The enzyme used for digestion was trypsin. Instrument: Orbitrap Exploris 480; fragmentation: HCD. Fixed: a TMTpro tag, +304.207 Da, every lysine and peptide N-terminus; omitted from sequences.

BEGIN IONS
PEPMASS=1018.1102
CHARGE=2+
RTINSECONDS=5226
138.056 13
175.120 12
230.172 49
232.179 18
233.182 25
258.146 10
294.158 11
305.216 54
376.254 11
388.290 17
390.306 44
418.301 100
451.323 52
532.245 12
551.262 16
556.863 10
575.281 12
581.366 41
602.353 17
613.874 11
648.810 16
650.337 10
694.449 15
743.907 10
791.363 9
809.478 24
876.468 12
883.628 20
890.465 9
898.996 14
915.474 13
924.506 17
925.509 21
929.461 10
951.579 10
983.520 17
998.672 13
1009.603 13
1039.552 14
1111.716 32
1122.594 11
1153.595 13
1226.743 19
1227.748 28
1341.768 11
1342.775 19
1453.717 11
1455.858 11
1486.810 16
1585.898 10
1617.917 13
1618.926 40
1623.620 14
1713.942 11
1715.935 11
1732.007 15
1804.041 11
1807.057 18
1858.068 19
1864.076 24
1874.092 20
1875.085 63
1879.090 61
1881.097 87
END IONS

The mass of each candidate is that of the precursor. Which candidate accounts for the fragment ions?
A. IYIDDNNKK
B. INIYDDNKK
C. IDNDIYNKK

A, that is, IYIDDNNKK.

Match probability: 99%
What each peak is:
305.22	intact tag
390.31	a1
418.30	b1
451.32	y1
581.37	b2
613.87	y5²⁺
694.45	b3
809.48	b4
883.63	y2
924.51	b5
1009.60	precursor-NH3²⁺
1111.72	y4
1226.74	y5
1227.75	y5+i
1341.77	y6
1617.92	y8